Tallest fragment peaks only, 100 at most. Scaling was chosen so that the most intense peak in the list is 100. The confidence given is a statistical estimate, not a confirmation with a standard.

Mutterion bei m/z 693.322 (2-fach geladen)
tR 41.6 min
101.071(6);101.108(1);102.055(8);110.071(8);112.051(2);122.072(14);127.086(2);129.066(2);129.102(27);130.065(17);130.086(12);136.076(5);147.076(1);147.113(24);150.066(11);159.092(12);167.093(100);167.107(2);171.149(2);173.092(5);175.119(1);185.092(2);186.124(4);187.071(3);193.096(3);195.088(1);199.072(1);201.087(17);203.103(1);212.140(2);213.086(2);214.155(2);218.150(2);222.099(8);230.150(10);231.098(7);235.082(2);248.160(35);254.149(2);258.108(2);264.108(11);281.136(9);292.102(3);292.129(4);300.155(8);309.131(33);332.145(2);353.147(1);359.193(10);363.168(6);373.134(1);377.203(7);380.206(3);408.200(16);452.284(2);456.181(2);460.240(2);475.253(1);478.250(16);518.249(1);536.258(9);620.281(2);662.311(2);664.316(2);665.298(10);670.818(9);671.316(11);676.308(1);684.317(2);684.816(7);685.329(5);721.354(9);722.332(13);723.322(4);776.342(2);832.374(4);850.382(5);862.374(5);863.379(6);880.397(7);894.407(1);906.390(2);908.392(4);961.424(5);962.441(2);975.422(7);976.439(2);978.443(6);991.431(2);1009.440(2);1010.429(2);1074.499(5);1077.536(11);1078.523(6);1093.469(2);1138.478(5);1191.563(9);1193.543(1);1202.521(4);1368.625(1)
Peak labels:
147.113	y1 +K
248.160	y2 +T
377.203	y3 +E
478.250	y4 +T
721.354	y6 +GW
850.382	y7 +E
978.443	y8 +Q
1077.536	y9 +V
1191.563	y10 +N
195.088	b1 +(+57.02)-H
309.131	b2 +N
408.200	b3 +V
536.258	b4 +Q
665.298	b5 +E
722.332	b6 +G
908.392	b7 +W
1009.440	b8 +T
1138.478	b9 +E
620.281	b10++ +T
129.102	y1-H2O
130.086	y1-NH3
230.150	y2-H2O
359.193	y3-H2O
460.240	y4-H2O
832.374	y7-H2O
961.424	y8-NH3
292.102	b2-NH3
518.249	b4-H2O
353.147	b6-NH3++
991.431	b8-H2O
167.093	a1
281.136	a2
380.206	a3
684.317	prec-H2O++
684.816	prec-NH3++
187.071	int EG
203.103	int TE-CO
213.086	int TE-H2O
231.098	int TE
258.108	int QE
332.145	int TET
101.071	Imm-Q
101.108	Imm-K
102.055	Imm-E
110.071	Imm-H
159.092	Imm-W
Peptide matches:
- (+57.02)-HNVQEGWTETK: likely, 75%
- H(+57.02)NVQEGWTETK: long shot, 15%
Measured neutral mass: 1384.629 Da

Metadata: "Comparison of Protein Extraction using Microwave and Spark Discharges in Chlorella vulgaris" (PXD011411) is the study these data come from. Sampled organism(s): Chlorella vulgaris. Experimental condition: material: whole cells; treatment: spark discharge; extract: pellet; time: directly processed. Digestion of the proteins employed trypsin. Run on Q Exactive, fragmented with HCD.